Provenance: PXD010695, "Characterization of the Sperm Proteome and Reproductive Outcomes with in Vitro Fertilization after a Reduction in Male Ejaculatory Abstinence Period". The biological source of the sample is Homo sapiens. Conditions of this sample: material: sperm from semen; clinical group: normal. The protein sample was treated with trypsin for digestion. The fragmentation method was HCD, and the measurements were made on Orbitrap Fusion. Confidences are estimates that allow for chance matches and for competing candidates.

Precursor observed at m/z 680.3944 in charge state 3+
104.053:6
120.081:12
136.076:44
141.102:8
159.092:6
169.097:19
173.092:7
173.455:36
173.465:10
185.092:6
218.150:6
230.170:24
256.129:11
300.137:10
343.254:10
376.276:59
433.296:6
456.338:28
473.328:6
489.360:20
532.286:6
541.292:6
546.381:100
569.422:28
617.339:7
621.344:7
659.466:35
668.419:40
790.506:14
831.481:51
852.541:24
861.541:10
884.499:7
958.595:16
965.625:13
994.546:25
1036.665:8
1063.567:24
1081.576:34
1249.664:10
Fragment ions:
104.05,immonium M
136.08,immonium Y
141.10,int PA-CO
169.10,int PA
185.09,int SP
230.17,tag ion
256.13,int SPA
300.14,int PAM
343.25,b1
376.28,y1
456.34,b2
489.36,y2
546.38,y3
659.47,y4
668.42,b4
790.51,y5
831.48,b5
861.54,y6
958.60,y7
994.55,b6
1063.57,b7-H2O
1081.58,b7
1249.66,b9
Match: (tmt)-ILPDYYSPAMLGLK(tmt)
Assignment confidence: firm, 99%
Next best: none in contention
PTMs: a TMT 6/10/11-plex tag on the N-terminus and a TMT 6/10/11-plex tag on K14; Formula: C91[13C]8H157N17[15N]2O24S; Precursor error: +1.7 ppm; Explained intensity: 75%; Bonds covered: 12 of 13; Protein match: Growth hormone-regulated TBC protein 1 (GRTP1, Q5TC63); Protein positions: 185-198; Taxon: Homo sapiens; Order taken from the database: P3-D4